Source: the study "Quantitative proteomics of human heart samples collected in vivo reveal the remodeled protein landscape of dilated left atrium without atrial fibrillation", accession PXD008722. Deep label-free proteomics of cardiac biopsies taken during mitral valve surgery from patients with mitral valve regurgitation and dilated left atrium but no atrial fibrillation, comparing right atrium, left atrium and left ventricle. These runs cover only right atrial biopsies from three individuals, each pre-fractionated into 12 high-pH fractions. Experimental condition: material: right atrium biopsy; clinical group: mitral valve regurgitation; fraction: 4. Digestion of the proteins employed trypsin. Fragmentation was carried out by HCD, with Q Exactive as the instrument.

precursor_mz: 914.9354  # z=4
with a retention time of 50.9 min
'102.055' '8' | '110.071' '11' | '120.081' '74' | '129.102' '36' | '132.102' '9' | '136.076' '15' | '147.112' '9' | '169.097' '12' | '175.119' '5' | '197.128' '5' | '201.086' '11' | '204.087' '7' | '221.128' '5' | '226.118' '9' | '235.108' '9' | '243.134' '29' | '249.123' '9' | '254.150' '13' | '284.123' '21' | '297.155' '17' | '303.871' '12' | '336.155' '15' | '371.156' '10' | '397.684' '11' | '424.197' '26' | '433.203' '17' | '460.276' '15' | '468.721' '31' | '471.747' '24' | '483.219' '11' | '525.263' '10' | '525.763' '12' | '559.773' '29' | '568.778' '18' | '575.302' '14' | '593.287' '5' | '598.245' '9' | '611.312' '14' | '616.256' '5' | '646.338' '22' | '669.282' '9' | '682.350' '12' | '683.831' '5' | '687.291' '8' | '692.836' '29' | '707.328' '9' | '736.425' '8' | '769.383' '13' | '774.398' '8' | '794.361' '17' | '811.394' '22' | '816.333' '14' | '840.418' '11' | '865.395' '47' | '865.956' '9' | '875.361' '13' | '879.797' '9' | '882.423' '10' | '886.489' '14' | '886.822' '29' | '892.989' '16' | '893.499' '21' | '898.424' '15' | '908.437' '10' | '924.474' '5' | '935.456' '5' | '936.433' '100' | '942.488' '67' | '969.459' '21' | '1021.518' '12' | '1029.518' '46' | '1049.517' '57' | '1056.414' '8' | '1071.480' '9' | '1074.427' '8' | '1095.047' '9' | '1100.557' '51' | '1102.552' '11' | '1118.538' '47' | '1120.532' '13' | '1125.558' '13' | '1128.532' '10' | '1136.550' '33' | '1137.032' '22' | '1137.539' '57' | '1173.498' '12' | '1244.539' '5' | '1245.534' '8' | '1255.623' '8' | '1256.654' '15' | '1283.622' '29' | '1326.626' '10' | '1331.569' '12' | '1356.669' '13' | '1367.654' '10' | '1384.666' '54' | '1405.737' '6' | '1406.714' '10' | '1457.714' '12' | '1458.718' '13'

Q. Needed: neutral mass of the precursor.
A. By the relation M = (m/z − 1.00728) × 4, M is 3655.712 Da.

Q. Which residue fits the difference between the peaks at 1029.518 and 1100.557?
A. The residue mass of alanine (A) is 71.037, which matches the gap of 71.039.

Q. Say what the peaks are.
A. 132.10 -> y1 +L, 460.28 -> y4 +KAE, 575.30 -> y5 +D, 646.34 -> y6 +A, 774.40 -> y7 +Q, 942.49 -> y9 +PA, 471.75 -> y9^2, 1029.52 -> y10 +S, 1100.56 -> y11 +A, 1256.65 -> y13 +GV, 1457.71 -> y16 +GGS, 908.44 -> y20^2, 1137.03 -> y25^2, 593.29 -> b4, 707.33 -> b5 +N, 794.36 -> b6 +S, 397.68 -> b6^2, 865.40 -> b7 +A, 433.20 -> b7^2, 936.43 -> b8 +A, 468.72 -> b8^2, 1049.52 -> b9 +L, 525.26 -> b9^2, 1136.55 -> b10 +S, 568.78 -> b10^2, 1283.62 -> b11 +F, 1384.67 -> b12 +T, 692.84 -> b12^2, 243.13 -> y2-H2O, 924.47 -> y9-H2O, 424.20 -> b7-H2O^2, 1118.54 -> b10-H2O, 559.77 -> b10-H2O^2, 683.83 -> b12-H2O^2, 1021.52 -> a9, 1255.62 -> a11, 1356.67 -> a12, 169.10 -> internal PA, 201.09 -> internal AE, 221.13 -> internal FT-CO, 235.11 -> internal SF, 249.12 -> internal FT, 284.12 -> internal PAD, 297.16 -> internal PAQ, 336.16 -> internal SFT, 371.16 -> internal PADS, 483.22 -> internal PAQAD, 611.31 -> internal PAQADK, 102.06 -> E immonium, 120.08 -> F immonium, 136.08 -> Y immonium, 525.76 -> b9^2 isotope, 1137.54 -> y25^2 isotope, 1458.72 -> y16 isotope

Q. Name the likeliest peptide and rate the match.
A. RYC[Carbamidomethyl]INSAALSFTPADSSGTAEGGSGVASPAQADKAEL
P(correct): 99%